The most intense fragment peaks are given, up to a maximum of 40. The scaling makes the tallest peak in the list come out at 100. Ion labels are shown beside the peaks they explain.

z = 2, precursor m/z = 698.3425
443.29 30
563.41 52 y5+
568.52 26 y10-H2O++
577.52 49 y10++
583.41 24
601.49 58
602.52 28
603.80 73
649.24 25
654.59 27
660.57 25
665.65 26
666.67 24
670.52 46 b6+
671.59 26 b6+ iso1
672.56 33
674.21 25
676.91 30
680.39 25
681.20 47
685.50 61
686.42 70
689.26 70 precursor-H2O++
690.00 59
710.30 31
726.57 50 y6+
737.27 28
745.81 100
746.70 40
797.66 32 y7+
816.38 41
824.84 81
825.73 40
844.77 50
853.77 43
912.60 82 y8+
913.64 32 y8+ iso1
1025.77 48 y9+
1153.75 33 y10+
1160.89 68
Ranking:
1) LEQIDAYTAESR	almost certain
Chemical formula: C59H94N16O23
Theoretical neutral mass: 1394.6678 Da
Share of listed intensity explained: 31%
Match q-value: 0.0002
Precursor neutral mass: 1394.670 Da

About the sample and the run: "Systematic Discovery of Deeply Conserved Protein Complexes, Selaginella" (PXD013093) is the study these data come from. This one is from Selaginella moellendorffii. Recorded for this sample: run type: fraction series; material: green tissue; extract: native protein extract, size exclusion chromatography; fraction: SEC fraction 06. Protease for the digest: trypsin. MS used: Orbitrap Fusion Lumos. Expect fragment mass errors of up to 0.5 m/z.